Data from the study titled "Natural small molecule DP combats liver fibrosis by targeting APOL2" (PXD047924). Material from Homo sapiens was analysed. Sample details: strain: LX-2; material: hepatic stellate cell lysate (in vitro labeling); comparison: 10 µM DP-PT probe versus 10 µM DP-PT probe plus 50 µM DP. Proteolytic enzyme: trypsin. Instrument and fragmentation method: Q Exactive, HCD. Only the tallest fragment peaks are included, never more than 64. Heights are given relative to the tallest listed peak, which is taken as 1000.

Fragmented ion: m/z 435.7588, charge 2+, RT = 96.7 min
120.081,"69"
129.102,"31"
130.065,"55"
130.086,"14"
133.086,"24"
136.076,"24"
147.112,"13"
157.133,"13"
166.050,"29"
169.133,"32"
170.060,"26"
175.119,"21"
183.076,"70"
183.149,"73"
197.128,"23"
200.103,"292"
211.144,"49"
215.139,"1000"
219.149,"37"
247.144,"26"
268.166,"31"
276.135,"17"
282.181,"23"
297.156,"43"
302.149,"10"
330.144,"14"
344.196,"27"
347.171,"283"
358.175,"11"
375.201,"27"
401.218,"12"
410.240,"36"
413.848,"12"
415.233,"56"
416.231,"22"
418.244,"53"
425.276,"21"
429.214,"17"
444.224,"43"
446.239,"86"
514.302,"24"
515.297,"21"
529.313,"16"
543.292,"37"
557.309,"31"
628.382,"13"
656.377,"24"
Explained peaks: 215.14 [y2 +PV], 425.28 [y4 +PL], 200.10 [b2 +AQ], 347.17 [b3 +F], 446.24 [b4 +V], 543.29 [b5 +P], 656.38 [b6 +L], 197.13 [y2-H2O], 183.08 [b2-NH3], 330.14 [b3-NH3], 429.21 [b4-NH3], 418.24 [a4], 515.30 [a5], 628.38 [a6], 183.15 [int(PL-CO)], 211.14 [int(PL)], 219.15 [int(FV-CO)], 247.14 [int(FV)], 276.14 [int(QF)], 344.20 [int(FVP)], 375.20 [int(QFV)], 120.08 [imm. F]
Proposed peptide: AQFVPLPV
How sure: 95%
Runners-up: none in contention
Error: +2.2 ppm; Species: Bos taurus; Measured neutral mass: 869.503 Da; Termini: one end was not made by the enzyme